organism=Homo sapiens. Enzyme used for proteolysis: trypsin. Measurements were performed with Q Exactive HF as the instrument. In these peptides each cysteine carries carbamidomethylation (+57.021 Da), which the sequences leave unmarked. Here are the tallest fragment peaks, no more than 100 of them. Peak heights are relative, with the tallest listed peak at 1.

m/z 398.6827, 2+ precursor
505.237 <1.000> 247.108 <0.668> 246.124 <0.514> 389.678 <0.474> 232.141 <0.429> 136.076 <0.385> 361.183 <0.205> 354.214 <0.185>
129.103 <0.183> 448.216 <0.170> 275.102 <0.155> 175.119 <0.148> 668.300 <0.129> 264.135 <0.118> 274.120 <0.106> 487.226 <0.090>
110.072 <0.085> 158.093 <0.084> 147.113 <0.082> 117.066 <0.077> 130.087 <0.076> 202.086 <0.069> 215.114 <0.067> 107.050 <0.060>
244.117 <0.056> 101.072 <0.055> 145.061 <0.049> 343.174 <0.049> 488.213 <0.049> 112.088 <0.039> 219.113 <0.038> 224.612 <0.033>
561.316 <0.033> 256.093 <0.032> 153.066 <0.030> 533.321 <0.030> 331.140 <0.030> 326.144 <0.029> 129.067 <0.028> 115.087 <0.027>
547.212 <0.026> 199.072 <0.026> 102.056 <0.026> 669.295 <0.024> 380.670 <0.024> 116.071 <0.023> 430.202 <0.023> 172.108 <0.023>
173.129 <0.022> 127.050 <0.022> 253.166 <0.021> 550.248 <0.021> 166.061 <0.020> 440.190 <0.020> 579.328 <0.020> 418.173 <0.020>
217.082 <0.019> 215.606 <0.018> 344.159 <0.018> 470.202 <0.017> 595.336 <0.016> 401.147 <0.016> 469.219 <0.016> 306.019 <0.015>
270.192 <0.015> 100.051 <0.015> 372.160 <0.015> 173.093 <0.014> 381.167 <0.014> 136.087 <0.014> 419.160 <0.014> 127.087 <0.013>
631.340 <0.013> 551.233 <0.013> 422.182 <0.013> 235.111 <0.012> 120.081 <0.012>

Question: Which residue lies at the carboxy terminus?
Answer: R, that is, arginine.

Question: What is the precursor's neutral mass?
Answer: (m/z − 1.00728) × 2 = 795.351 Da.

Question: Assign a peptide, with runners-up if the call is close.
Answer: QYGSEGR 99%

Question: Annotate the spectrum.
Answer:
101.072: a1
102.056: imm E
112.088: imm R-NH3
117.066: int GS-CO
127.050: int GS-H2O
136.076: imm Y
145.061: int GS
158.093: y1-NH3
175.119: y1
199.072: int SE-H2O
215.114: y2-NH3
215.606: y4-H2O++
217.082: int SE
224.612: y4++
232.141: y2
244.117: y5-H2O++
264.135: a2
274.120: b2-H2O
275.102: b2-NH3
326.144: y6-NH3++
331.140: b3-H2O
343.174: y3-H2O
344.159: y3-NH3
361.183: y3
389.678: prec-H2O++
418.173: b4-H2O
419.160: b4-NH3
430.202: y4-H2O
448.216: y4
487.226: y5-H2O
488.213: y5-NH3
505.237: y5
547.212: b5-H2O
668.300: y6

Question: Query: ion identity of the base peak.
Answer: You are looking at y5 at m/z 505.237, which corresponds to the last 5 residues (GSEGR), charge 1+.

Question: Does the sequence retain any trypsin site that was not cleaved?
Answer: The peptide contains none.